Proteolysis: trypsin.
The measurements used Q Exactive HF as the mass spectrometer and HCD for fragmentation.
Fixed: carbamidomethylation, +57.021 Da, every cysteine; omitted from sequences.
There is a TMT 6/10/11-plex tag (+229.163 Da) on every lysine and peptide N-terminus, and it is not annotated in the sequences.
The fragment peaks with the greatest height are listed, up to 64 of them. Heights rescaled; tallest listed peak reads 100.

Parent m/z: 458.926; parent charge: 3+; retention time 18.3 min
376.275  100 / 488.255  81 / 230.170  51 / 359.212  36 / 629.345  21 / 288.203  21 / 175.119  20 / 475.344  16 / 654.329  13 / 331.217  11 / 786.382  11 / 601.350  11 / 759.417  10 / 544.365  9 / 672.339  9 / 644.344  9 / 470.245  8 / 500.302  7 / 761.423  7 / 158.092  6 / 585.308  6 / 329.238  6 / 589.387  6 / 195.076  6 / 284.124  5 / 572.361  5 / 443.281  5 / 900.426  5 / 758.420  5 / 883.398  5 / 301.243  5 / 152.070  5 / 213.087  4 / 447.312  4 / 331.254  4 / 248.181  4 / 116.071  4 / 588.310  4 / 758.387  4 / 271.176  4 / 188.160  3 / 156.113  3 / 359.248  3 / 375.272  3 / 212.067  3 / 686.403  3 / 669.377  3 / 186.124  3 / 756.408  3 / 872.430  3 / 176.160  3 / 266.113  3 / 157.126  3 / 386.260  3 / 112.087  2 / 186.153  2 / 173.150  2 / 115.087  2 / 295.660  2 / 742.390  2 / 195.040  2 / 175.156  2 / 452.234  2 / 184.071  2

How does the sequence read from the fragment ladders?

A neutral mass of 1373.756 Da follows from the precursor at m/z 458.926 with charge 3+.

Beginning at water plus a proton (19.018), read the y ions from the C-terminus:
y1 376.275: +357.257 = K(+229.16)
y2 475.344: +99.069 = V
y3 589.387: +114.043 = N
From the final y ion to the whole peptide (MH+): 785.38 = a gap (residues unknown)

With a proton (1.007) as the starting point, the b ladder from the N-terminus reads:
b1 359.212: +358.205 = E with the terminal +229.16
b2 488.255: +129.043 = E
b3 585.308: +97.053 = P
b4 672.339: +87.031 = S
b5 786.382: +114.043 = N
b6 900.426: +114.044 = N
From the final b ion to the whole peptide (MH+ minus water): 456.33 = a gap (could be K(+229.16) + V, in either order)

EEPSNNVK, calculated mass 1373.756 Da, is the peptide that was matched.

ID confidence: 0.99
Peak labels:
376.275: y1
488.255: b2
230.170: cleaved tag
359.212: b1
475.344: y2
654.329: b4-H2O
331.217: a1
786.382: b5
672.339: b4
644.344: a4
470.245: b2-H2O
585.308: b3
589.387: y3
572.361: y3-NH3
900.426: b6
883.398: b6-NH3
758.387: a5
359.248: y1-NH3
686.403: y4-NH3
872.430: a6